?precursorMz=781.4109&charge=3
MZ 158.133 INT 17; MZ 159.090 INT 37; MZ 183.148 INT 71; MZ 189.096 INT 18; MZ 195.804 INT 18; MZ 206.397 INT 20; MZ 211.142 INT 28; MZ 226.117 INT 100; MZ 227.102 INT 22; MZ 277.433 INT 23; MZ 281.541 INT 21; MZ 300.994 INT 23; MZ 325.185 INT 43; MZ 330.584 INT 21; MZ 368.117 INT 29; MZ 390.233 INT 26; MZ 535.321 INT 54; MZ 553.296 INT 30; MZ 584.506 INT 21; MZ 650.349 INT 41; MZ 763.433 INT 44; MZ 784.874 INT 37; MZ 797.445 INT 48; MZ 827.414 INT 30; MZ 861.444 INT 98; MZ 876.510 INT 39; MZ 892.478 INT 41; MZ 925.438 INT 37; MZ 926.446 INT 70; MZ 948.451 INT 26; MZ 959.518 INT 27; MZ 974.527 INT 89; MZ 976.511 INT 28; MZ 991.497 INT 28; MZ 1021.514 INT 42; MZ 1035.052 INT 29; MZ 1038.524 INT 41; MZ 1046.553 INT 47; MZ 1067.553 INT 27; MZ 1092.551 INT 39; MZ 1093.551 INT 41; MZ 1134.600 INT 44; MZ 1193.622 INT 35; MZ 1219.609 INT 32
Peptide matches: {"LPPQVLDLEEAVLGAM[Oxidation]M[Oxidation]IDKK": "strong, 90%"}
Modified residues: oxidation on M16 and oxidation on M17
Formula: C103H176N24O33S2
Calculated monoisotopic mass: 2341.2273 Da
Matched intensity: 43%
Cleavages seen: 9 of 20
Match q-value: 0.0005
Protein: Replicative DNA helicase (Fjoh_0041, A5FNY6)
Taxon: Flavobacterium johnsoniae
Stretches of unproven order: L1-P2, P3-V5, L6-D7, A11-V12, G14-M16, M17-I18, D19-K21
Fragment assignments: [(183.148, "a2"), (211.142, "b2"), (325.185, "int. PQV"), (390.233, "y3"), (535.321, "b5"), (553.296, "int. PQVLD"), (650.349, "y5"), (763.433, "b7"), (861.444, "y8-CH4SO"), (876.510, "b8"), (925.438, "y8"), (974.527, "y9-CH4SO"), (1021.514, "y9-NH3"), (1038.524, "y9"), (1134.600, "b10")]

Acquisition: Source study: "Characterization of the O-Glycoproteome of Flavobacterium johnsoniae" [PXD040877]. The sample comes from Flavobacterium johnsoniae UW101. The study characterises the O-glycoproteome of the gliding Bacteroidota bacterium Flavobacterium johnsoniae, identifying glycosylation sites and the major glycan structure. Cells were fractionated into membrane (cell envelope), soluble and culture fluid fractions. Each fraction was separated by SDS-PAGE into 12 bands and analysed. Sample conditions: strain: UW101; material: soluble fraction; extract: SDS-PAGE gel bands, trypsin digest. The protease used was trypsin. MS used: Orbitrap Fusion Lumos.